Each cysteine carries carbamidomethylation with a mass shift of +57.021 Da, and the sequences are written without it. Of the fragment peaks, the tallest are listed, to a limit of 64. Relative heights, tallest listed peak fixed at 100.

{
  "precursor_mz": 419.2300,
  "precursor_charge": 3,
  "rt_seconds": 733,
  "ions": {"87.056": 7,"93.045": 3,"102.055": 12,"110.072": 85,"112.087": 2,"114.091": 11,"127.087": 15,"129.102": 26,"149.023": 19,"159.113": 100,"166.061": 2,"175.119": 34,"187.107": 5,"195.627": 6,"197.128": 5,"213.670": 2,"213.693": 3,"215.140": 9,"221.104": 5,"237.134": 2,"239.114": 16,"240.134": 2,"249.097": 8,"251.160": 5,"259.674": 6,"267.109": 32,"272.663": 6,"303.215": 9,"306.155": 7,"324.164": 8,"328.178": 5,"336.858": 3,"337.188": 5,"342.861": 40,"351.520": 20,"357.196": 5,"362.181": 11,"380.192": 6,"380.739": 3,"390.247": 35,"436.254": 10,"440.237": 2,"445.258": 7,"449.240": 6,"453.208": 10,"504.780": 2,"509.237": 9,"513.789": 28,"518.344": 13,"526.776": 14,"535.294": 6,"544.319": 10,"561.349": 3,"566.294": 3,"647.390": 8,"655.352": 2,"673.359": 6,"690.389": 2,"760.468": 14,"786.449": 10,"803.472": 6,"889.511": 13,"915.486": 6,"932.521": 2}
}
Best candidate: SVHELEK[Carbamyl]SKR
How sure: 0.75
Lower-ranked matches: [Carbamyl]-SVHELEKSKR (confidence 0.05); other (confidence 0.20)
The site of the modification is ambiguous.
Neutral mass: 1254.668 Da
Assigned peaks (best match): 102.06 imm E; 110.07 imm H; 112.09 imm R-NH3; 159.11 a2; 175.12 y1; 187.11 b2; 195.63 y3^2; 237.13 int(VH); 239.11 int(HE-CO); 249.10 int(HE-H2O); 267.11 int(HE); 272.66 y4-NH3^2; 303.22 y2; 306.16 b3-H2O; 324.16 b3; 337.19 y5-NH3^2; 357.20 y8^3; 362.18 int(HEL-H2O); 380.19 int(HEL); 390.25 y3; 453.21 b4; 509.24 int(HELE); 526.78 y8-NH3^2; 535.29 y8^2; 544.32 y4-NH3; 561.35 y4; 566.29 b5; 673.36 y5-NH3; 690.39 y5; 786.45 y6-NH3; 803.47 y6; 915.49 y7-NH3; 932.52 y7

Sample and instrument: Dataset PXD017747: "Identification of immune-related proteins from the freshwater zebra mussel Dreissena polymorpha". Sample origin: Dreissena polymorpha. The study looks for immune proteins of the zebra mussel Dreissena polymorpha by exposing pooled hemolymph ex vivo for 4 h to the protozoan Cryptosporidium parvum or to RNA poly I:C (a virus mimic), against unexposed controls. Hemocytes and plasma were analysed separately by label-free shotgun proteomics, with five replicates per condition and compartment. Cleavage enzyme: trypsin. Which instrument? Q Exactive HF.